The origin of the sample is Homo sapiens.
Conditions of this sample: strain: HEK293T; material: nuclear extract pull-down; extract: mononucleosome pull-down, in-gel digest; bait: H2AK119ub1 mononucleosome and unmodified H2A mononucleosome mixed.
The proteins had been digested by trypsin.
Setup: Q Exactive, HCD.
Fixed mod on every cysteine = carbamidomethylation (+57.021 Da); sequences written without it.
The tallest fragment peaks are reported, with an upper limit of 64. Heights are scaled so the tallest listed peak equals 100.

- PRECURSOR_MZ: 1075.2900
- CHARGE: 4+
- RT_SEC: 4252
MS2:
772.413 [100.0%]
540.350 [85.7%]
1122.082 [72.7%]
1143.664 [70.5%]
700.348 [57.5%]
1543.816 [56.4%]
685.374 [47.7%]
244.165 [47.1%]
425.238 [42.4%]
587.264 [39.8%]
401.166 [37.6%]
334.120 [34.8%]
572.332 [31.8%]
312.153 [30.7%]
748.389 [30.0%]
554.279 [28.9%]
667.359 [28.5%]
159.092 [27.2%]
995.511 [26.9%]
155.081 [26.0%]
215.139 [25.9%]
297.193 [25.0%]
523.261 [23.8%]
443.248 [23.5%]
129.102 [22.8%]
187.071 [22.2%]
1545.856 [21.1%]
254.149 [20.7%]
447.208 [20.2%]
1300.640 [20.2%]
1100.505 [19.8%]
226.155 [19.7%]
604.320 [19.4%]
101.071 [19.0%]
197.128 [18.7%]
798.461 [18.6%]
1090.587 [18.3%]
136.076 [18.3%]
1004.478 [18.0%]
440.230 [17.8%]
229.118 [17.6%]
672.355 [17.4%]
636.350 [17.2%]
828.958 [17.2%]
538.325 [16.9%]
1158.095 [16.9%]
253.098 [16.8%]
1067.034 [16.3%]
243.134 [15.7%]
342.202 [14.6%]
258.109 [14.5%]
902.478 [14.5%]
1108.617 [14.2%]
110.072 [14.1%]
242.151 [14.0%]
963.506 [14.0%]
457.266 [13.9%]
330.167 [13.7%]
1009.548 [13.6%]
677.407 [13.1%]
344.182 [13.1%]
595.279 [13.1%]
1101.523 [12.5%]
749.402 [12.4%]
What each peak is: 101.071 Q immonium, 110.072 H immonium, 129.102 y1-H2O, 155.081 int. PG, 159.092 W immonium, 187.071 int. GE, 197.128 int. LT-H2O, 215.139 int. LT, 226.155 y2-H2O, 229.118 b2, 242.151 int. IQ, 243.134 int. LE, 244.165 y2, 254.149 int. PGV, 258.109 int. EQ, 297.193 int. PAK, 312.153 int. DLT-H2O, 330.167 int. DLT, 334.120 int. WM[Oxidation], 342.202 b3, 344.182 int. TLE, 401.166 int. PTSD, 425.238 b4-H2O, 440.230 int. PGVW, 443.248 b4, 447.208 int. WM[Oxidation]I, 457.266 int. LTLE, 538.325 b5-H2O, 540.350 y5, 572.332 y11++, 587.264 int. PGVWM[Oxidation], 604.320 int. PAANLH, 667.359 b6-H2O, 677.407 y6, 685.374 b6, 700.348 int. PGVWM[Oxidation]I, 748.389 y21+++, 772.413 y15++, 798.461 b7, 828.958 y16++, 902.478 y17++, 963.506 y18-CH4SO++, 995.511 y18++, 1009.548 b9-H2O, 1108.617 b10-H2O, 1122.082 y21++, 1143.664 y11, 1543.816 y15
Likeliest peptide: LDLTLEIQTVGEQENGDEAPGVWM[Oxidation]IPTSDPAANLHPAKPK (0.90)
PTMs: oxidation on M24; Calculated mass: 4297.1213 Da; Cleavages seen: 14 of 39; Protein: DNA-dependent protein kinase catalytic subunit (PRKDC, P78527); Residues: 579-618; Taxon: Homo sapiens; Neutral mass: 4297.131 Da; Residues the ladder does not order: L1-D2, L5-E6, Q8-A19, P20-V22, P26-D29, P30-L34, P36-K38, P39-K40